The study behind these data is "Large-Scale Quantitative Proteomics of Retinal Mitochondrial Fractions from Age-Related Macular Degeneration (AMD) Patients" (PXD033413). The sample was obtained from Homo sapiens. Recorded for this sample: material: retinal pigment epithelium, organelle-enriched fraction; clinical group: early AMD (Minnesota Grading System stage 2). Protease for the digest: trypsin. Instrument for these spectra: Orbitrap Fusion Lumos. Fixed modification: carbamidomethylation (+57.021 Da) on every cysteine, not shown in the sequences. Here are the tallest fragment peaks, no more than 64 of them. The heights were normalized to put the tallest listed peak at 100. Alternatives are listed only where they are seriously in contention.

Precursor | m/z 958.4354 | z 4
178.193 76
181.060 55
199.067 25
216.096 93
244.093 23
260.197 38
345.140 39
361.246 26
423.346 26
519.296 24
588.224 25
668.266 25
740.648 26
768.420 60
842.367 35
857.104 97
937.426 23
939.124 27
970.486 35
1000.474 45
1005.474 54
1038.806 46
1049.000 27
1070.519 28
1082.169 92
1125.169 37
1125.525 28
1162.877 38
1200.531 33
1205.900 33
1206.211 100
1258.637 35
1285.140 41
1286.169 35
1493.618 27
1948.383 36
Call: SQENEEDGEEDPDRYVCSGVPGRPPGLEEELTLK
ID confidence: 60%
Other contenders: -
Observed mass: 3829.712 Da
Ions assigned: 216.096: b2, 260.197: y2, 345.140: b3, 361.246: y3, 588.224: b5, 768.420: y14^2, 857.104: y23^3, 1000.474: y27^3, 1162.877: y31^3, 1205.900: y32^3, 1285.140: y23^2